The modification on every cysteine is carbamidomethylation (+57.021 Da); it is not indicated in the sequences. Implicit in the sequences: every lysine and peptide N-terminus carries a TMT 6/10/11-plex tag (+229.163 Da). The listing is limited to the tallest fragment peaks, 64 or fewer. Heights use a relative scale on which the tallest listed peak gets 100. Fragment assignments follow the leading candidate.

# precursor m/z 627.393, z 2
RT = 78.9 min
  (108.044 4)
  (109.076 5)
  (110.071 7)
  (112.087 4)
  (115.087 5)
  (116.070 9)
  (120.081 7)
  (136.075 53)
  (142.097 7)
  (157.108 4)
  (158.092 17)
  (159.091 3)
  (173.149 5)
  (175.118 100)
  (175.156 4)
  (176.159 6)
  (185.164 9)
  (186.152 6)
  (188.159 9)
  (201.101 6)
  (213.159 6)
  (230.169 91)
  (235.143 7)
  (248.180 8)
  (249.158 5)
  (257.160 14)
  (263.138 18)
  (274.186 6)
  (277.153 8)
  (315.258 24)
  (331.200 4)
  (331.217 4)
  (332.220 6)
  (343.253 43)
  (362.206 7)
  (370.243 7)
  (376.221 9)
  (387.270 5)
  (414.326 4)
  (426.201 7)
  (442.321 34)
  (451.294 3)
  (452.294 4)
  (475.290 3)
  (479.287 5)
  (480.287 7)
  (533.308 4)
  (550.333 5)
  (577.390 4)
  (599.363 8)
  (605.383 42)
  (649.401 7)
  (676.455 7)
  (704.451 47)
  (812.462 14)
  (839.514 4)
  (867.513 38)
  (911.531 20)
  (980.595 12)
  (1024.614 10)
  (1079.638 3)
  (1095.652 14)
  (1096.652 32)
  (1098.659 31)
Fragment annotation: 175.118 (y1) | 274.186 (y2) | 387.270 (y3) | 550.333 (y4) | 649.401 (y5) | 812.462 (y6) | 911.531 (y7) | 343.253 (b1) | 442.321 (b2) | 605.383 (b3) | 704.451 (b4) | 867.513 (b5) | 980.595 (b6) | 157.108 (y1-H2O) | 158.092 (y1-NH3) | 257.160 (y2-NH3) | 370.243 (y3-NH3) | 533.308 (y4-NH3) | 315.258 (a1) | 414.326 (a2) | 577.390 (a3) | 676.455 (a4) | 839.514 (a5) | 185.164 (int LV-CO) | 213.159 (int LV) | 235.143 (int VY-CO) | 249.158 (int YL-CO) | 263.138 (int VY) | 277.153 (int YL) | 362.206 (int VYV) | 376.221 (int VYL) | 426.201 (int YVY) | 475.290 (int VYLV) | 112.087 (imm(R-NH3)) | 136.075 (imm(Y)) | 230.169 (tag ion)
Peptide: LVYVYLVR (confidence 0.99)
Modified residues: only the fixed ones | Bond coverage: 7 of 7

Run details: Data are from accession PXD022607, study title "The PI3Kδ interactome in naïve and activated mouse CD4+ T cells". Material from Mus musculus was analysed. Experimental condition: material: CD4+ T cell blasts; extract: streptavidin affinity purification; mixed: p110δ-AviTag vs control pull-down, unstimulated vs TCR-stimulated. Digestion: trypsin. The peptide ions were fragmented by HCD; the mass spectrometer was Q Exactive Plus.